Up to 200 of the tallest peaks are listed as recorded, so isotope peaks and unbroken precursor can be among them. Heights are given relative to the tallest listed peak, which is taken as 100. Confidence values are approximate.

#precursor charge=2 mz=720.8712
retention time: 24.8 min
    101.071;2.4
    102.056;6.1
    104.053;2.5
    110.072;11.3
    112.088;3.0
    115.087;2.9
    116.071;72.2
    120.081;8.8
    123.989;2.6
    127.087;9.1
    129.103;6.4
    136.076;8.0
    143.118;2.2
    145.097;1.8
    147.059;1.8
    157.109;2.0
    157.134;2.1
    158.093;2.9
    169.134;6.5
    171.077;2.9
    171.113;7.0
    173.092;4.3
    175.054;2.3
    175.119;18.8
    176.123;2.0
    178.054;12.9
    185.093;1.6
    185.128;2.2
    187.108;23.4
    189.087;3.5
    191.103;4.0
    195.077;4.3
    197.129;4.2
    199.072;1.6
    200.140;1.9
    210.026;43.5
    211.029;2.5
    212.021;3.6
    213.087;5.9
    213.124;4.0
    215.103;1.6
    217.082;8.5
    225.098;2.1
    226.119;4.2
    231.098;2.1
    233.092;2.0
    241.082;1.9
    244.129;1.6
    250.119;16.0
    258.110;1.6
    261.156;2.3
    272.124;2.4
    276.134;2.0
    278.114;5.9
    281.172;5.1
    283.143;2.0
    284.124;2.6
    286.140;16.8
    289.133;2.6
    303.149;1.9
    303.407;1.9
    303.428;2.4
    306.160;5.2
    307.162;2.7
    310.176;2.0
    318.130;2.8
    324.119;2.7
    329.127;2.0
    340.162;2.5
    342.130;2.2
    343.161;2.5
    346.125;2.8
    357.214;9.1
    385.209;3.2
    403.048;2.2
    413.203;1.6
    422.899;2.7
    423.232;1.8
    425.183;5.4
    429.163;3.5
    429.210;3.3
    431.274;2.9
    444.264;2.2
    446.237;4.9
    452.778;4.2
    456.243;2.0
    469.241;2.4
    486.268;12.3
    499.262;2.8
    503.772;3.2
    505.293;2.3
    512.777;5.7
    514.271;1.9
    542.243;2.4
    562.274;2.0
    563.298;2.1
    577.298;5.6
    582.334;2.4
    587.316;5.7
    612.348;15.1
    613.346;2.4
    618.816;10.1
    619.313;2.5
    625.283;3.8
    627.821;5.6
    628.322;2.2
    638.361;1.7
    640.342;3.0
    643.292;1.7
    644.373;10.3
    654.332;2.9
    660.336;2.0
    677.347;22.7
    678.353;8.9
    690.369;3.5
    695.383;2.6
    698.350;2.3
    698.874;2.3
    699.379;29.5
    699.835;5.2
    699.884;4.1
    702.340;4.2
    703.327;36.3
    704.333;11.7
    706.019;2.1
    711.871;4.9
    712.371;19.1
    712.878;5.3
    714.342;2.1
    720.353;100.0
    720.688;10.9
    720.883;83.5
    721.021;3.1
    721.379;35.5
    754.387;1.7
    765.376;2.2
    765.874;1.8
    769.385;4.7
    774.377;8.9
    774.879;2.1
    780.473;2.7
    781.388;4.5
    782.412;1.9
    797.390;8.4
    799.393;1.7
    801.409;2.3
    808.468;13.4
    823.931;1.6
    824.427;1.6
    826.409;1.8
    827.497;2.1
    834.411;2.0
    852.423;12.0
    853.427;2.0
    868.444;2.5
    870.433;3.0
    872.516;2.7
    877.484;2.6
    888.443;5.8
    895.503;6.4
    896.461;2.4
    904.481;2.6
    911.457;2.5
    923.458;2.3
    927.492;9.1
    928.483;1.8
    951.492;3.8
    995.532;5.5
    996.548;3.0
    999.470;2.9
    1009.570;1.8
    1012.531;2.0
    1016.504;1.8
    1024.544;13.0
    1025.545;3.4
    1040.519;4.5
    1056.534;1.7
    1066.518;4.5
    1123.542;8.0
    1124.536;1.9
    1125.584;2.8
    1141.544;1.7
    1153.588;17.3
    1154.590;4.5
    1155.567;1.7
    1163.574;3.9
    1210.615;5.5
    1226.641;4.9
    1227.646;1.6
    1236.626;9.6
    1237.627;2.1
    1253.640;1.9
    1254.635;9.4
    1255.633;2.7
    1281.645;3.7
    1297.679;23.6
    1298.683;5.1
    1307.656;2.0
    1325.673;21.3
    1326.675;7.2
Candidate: LGDVARPVSEETAP
Estimated confidence: very high
Modified residues: none | Formula: C61H101N17O23 | Precursor mass error: +1.5 ppm | Matched intensity: 29% | Bonds covered: 11 of 13 | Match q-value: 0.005 | Protein match: peptidylprolyl isomerase (NITINOP_1468, A0A0S4KVQ5) | Position in protein: 296-309 | Organism: Candidatus Nitrospira | Cleavage: one end was not made by the enzyme | Order not fixed by the main ion series: L1-G2, P7-V8
Assigned peaks: 116.071: y1, 187.108: y2, 1056.534: y10, 171.113: b2, 286.140: b3, 385.209: b4, 456.243: b5, 612.348: b6, 808.468: b8, 895.503: b9, 1024.544: b10, 512.777: b10(2+), 1153.588: b11, 577.298: b11(2+), 1254.635: b12, 627.821: b12(2+), 1325.673: b13, 877.484: b9-H2O, 503.772: b10-H2O(2+), 1236.626: b12-H2O, 618.816: b12-H2O(2+), 1307.656: b13-H2O, 654.332: b13-H2O(2+), 143.118: a2, 357.214: a4, 780.473: a8, 996.548: a10, 1226.641: a12, 1297.679: a13, 711.871: p-H2O(2+), 272.124: internal-GDV, 343.161: internal-GDVA, 346.125: internal-SEE, 413.203: internal-PVSE, 542.243: internal-PVSEE, 643.292: internal-PVSEET, 102.056: immonium E, 112.088: immonium R-NH3, 613.346: b6 isotope, 619.313: b12-H2O(2+) isotope, 628.322: b12(2+) isotope, 1025.545: b10 isotope, 1154.590: b11 isotope, 1227.646: a12 isotope, 1237.627: b12-H2O isotope, 1255.633: b12 isotope, 1298.683: a13 isotope, 1326.675: b13 isotope

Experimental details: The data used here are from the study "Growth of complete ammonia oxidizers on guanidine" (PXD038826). The sample derives from Candidatus Nitrospira inopinata. The peptides come from proteins digested with trypsin. Fragmentation by HCD; spectra measured on Q Exactive HF.